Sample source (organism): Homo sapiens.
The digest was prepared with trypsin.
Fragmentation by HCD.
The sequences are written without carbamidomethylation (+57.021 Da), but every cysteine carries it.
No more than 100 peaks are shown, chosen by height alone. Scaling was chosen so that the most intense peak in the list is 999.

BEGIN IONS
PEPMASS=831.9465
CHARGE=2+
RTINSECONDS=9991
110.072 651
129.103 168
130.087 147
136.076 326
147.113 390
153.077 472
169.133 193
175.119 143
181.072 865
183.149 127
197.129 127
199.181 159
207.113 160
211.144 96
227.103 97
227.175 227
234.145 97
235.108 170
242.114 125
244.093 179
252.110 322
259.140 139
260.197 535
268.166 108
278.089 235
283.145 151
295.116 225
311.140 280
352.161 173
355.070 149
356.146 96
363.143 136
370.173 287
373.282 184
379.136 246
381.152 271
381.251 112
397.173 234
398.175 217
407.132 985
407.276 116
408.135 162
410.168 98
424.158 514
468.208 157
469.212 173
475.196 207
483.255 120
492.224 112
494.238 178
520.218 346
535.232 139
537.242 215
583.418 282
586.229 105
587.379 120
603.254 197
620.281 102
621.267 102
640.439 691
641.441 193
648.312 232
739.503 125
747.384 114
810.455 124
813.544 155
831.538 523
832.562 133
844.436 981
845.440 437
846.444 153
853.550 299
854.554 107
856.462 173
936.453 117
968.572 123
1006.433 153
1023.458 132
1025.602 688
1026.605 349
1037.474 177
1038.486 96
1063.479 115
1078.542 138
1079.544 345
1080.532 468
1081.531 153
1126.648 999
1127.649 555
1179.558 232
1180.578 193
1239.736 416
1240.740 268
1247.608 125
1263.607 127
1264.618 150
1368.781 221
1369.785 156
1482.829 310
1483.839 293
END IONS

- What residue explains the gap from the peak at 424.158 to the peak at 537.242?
  The gap is 113.084, which matches leucine or isoleucine (L/I), residue mass 113.084.

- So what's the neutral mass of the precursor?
  1661.878 Da = 2 × (m/z − 1.00728).

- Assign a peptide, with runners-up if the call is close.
  (+43.01)-HNELTGDNVGPLILK (0.99)

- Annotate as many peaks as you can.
  110.072 = immonium H, 129.103 = y1-H2O, 130.087 = y1-NH3, 147.113 = y1, 153.077 = a1, 181.072 = b1, 183.149 = internal PL-CO, 199.181 = internal LI-CO, 211.144 = internal PL, 227.175 = internal LI, 244.093 = internal NE, 260.197 = y2, 268.166 = internal GPL, 278.089 = b2-NH3, 295.116 = b2, 373.282 = y3, 381.251 = internal GPLI, 407.132 = b3-NH3, 408.135 = b3-NH3 M+1, 424.158 = b3, 520.218 = b4-NH3, 537.242 = b4, 583.418 = y5, 620.281 = b5-H2O, 621.267 = b5-NH3, 640.439 = y6, 641.441 = y6 M+1, 739.503 = y7, 853.550 = y8, 854.554 = y8 M+1, 968.572 = y9, 1006.433 = b9-NH3, 1023.458 = b9, 1025.602 = y10, 1026.605 = y10 M+1, 1126.648 = y11, 1127.649 = y11 M+1, 1239.736 = y12, 1240.740 = y12 M+1, 1368.781 = y13, 1369.785 = y13 M+1, 1482.829 = y14, 1483.839 = y14 M+1